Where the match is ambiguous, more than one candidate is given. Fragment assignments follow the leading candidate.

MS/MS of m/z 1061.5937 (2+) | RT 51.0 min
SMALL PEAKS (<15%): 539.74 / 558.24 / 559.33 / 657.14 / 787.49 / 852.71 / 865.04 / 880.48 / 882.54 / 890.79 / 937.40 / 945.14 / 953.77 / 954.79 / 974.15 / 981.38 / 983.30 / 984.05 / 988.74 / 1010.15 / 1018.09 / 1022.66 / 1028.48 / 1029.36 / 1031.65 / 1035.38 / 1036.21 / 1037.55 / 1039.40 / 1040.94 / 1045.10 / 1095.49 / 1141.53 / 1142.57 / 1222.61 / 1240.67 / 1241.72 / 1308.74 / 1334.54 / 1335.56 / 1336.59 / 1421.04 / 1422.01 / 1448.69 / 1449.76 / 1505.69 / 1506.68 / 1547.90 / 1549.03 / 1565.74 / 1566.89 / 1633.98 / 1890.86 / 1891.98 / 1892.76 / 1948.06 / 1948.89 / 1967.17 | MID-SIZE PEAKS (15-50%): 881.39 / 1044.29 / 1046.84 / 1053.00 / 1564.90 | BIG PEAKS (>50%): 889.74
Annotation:
889.74  y17++
1564.90  y15
881.39  b17++
1565.74  y15 isotope
1448.69  b14
1028.48  y10
1335.56  b13
880.48  y17-H2O++
1240.67  y12
1018.09  y19++
558.24  b5
1890.86  b18
1891.98  b18 isotope
981.38  b9
1505.69  b15
1029.36  y10 isotope
1633.98  b16
787.49  y7
1241.72  y12 isotope
1141.53  y11
1948.89  b19 isotope
1948.06  b19
1336.59  b13 isotope
1506.68  b15 isotope
1547.90  y15-NH3
1549.03  y15-NH3 isotope
Possible identities: {"SQEGRPVQVIGALIGKQEGR": 0.99}
Elemental formula: C90H156N30O29; Explained intensity: 54%; Backbone bonds with an ion: 13 of 19; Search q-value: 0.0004; Protein match: COP9 signalosome complex subunit 6 (COPS6, Q7L5N1); Measured neutral mass: 2121.173 Da; Stretches of unproven order: Q2-E3, G4-R5, P6-Q8, G11-L13

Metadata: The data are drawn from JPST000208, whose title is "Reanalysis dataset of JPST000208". Sample species: Homo sapiens. The sample: material: cultured cells; health: colorectal cancer; mixed cell lines: SW480 (non-metastatic) and SW620 (metastatic). Cleaved with trypsin. Which instrument? LTQ Orbitrap Velos. Fragment m/z values are accurate only to about 0.5.